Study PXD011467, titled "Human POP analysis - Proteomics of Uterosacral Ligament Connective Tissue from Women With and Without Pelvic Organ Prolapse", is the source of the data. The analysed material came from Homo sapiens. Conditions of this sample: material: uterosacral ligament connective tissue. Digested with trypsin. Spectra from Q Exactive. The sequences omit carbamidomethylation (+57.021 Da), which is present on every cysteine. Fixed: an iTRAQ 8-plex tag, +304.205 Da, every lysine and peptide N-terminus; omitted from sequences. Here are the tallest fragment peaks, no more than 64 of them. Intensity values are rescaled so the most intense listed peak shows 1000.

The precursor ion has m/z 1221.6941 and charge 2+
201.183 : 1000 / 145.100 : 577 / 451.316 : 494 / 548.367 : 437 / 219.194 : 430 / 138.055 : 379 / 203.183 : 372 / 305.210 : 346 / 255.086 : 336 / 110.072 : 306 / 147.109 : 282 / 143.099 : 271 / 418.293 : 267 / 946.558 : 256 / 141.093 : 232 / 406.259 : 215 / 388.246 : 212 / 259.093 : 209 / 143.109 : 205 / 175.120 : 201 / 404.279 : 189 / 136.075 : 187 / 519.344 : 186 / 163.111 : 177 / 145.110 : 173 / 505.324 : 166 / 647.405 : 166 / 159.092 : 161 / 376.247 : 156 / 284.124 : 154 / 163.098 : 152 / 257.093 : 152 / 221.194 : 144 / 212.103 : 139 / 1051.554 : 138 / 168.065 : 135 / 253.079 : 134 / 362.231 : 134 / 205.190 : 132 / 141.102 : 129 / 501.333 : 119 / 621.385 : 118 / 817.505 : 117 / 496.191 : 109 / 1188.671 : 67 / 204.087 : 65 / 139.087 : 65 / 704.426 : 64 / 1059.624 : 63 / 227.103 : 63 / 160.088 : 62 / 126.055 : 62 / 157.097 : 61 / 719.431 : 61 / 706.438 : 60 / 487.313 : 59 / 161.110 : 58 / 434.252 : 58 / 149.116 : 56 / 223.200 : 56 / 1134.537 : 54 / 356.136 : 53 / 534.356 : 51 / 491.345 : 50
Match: TLQGLEIELQSQLSM[+15.9949]K
Confidence: leaning
Could also be: TIQGLEIELQSQLSM[+15.9949]K [doubtful]
I/L variants: identical fragment masses.
Matched peaks (top candidate): 451.32 y1; 406.26 b1; 519.34 b2; 647.41 b3; 704.43 b4; 817.51 b5; 946.56 b6; 1059.62 b7; 1188.67 b8; 534.36 y2-CH4SO; 621.39 y3-CH4SO; 501.33 b2-H2O; 491.35 a2; 305.21 cleaved tag